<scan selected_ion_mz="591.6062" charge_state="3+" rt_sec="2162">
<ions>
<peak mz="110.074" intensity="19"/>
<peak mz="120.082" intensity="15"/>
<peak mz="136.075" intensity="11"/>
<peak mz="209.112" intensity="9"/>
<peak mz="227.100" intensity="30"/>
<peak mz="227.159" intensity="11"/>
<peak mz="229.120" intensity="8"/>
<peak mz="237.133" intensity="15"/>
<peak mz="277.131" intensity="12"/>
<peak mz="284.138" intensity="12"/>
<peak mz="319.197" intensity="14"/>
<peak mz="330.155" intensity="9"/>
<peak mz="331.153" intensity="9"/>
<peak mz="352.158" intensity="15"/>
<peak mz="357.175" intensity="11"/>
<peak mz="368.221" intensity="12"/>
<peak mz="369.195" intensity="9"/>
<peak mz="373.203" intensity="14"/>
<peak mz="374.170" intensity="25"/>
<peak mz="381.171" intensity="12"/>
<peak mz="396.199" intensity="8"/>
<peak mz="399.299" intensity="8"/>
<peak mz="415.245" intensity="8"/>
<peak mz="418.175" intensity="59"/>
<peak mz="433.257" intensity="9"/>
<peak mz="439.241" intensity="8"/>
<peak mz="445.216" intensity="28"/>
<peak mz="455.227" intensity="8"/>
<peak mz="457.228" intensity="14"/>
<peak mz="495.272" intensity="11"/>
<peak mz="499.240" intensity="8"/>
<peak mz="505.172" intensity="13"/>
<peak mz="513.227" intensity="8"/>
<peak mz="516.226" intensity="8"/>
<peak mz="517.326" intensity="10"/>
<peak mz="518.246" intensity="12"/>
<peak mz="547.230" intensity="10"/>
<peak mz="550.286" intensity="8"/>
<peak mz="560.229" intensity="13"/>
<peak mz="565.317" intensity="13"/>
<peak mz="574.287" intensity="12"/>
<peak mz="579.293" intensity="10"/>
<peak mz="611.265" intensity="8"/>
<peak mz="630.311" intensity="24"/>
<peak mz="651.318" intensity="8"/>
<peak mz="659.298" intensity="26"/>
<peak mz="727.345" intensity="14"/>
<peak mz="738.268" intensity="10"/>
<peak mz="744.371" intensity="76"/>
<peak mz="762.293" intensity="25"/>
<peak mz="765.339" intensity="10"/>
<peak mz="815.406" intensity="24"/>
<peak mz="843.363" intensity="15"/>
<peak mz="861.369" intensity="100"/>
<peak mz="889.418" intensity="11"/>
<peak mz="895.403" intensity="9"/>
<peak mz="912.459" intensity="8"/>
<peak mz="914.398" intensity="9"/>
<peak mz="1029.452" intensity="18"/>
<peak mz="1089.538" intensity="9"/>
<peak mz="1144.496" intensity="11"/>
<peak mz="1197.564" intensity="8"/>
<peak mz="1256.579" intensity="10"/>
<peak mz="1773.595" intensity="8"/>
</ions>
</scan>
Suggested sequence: VPEFADSDPANIVHDF - 90%
Mass error: -4.8 ppm; Backbone bonds with an ion: 6 of 15; From protein: Integral membrane protein 2B (ITM2B, Q9Y287); Location: 134-149
Peaks accounted for: 110.074 imm(H) | 120.082 imm(F) | 374.170 internal PEF | 418.175 y3 | 455.227 b4-H2O | 659.298 b6 | 727.345 y6-NH3 | 744.371 y6 | 815.406 y7 | 843.363 b8-H2O | 861.369 b8 | 912.459 y8 | 1029.452 b10 | 1256.579 b12

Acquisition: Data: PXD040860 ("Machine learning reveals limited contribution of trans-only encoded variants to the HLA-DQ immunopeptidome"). The origin of the sample is Homo sapiens. HLA-DQ-bound peptides were purified with an HLA-DQ-specific antibody from 16 HLA-homozygous B lymphoblastoid cell lines covering 14 frequent HLA-DQ molecules. The data were used to train and evaluate a peptide presentation predictor and to test whether trans-only HLA-DQ alpha/beta variants contribute to the HLA-DQ immunopeptidome. Each cell line's eluate was fractionated by reversed-phase HPLC, and each fraction was run separately. Conditions of this sample: run type: fraction series; strain: IHW09052; material: HLA-homozygous B lymphoblastoid cells; medium: RPMI with 15% fetal bovine serum and sodium pyruvate; extract: HLA-DQ-bound peptides (SPVL3 antibody affinity eluate); fraction: RP-HPLC fraction 24. Data were acquired on peptides that had not been treated with a protease. Recorded on TripleTOF 5600.